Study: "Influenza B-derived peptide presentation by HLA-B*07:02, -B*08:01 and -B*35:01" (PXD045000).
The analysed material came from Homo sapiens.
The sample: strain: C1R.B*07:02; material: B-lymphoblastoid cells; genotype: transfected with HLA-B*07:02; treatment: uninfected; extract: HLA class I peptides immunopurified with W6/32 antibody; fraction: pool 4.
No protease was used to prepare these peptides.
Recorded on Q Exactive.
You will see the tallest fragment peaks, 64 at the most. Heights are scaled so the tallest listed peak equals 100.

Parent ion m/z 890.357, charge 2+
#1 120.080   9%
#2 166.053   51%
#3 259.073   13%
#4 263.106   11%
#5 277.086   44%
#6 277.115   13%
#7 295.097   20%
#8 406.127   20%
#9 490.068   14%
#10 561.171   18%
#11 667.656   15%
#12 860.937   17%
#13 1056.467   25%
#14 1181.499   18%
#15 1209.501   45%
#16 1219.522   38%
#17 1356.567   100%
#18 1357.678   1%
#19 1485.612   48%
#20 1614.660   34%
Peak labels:
166.053 y1 +M[+15.9949]
295.097 y2 +E
1056.467 y8
1219.522 y9 +Y
561.171 b5
1209.501 b10
1356.567 b11 +F
1485.612 b12 +E
1614.660 b13 +E
277.086 y2-H2O
406.127 y3-H2O
1181.499 a10
120.080 immonium F
ID: DDDNTYSRELFEEM[+15.9949] [fairly high]
PTMs: oxidation on M14 | Calculated mass: 1778.6941 Da | Backbone bonds with an ion: 6 of 13 | Organism: Homo sapiens | Observed mass: 1778.699 Da | Order not shown by the fragments: D1-T5, S7-L10